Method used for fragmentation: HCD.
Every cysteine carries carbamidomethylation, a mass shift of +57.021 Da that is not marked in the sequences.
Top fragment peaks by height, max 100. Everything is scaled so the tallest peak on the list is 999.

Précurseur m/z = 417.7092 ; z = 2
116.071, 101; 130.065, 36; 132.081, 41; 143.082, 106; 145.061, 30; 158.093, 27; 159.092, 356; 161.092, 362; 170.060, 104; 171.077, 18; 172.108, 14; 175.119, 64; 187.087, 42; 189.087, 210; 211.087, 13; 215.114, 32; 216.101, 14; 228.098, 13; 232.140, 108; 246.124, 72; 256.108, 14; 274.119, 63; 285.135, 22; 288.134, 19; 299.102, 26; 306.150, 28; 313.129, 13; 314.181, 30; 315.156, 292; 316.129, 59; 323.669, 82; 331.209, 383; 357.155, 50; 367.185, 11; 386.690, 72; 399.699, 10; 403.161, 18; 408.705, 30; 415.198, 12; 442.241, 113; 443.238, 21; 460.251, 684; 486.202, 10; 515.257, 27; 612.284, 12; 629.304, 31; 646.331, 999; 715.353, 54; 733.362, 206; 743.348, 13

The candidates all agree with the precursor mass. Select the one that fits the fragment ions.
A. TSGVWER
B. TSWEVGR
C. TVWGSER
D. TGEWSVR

The peptide is TSWEVGR (B). The matched b and y ions number 6 for A, 9 for B, 3 for C and 3 for D.

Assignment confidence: 99%
Explained peaks: 158.093 is y1-NH3, 159.092 is imm. W, 161.092 is a2, 171.077 is b2-H2O, 175.119 is y1, 189.087 is b2, 215.114 is y2-NH3, 232.140 is y2, 246.124 is internal SW-CO, 256.108 is internal SW-H2O, 274.119 is internal SW, 288.134 is internal WE-CO, 314.181 is y3-NH3, 315.156 is y5-NH3++, 316.129 is internal WE, 323.669 is y5++, 331.209 is y3, 357.155 is b3-H2O, 367.185 is y6++, 403.161 is internal SWE, 408.705 is parent-H2O++, 415.198 is internal WEV, 442.241 is y4-H2O, 460.251 is y4, 486.202 is b4-H2O, 629.304 is y5-NH3, 646.331 is y5, 715.353 is y6-H2O, 733.362 is y6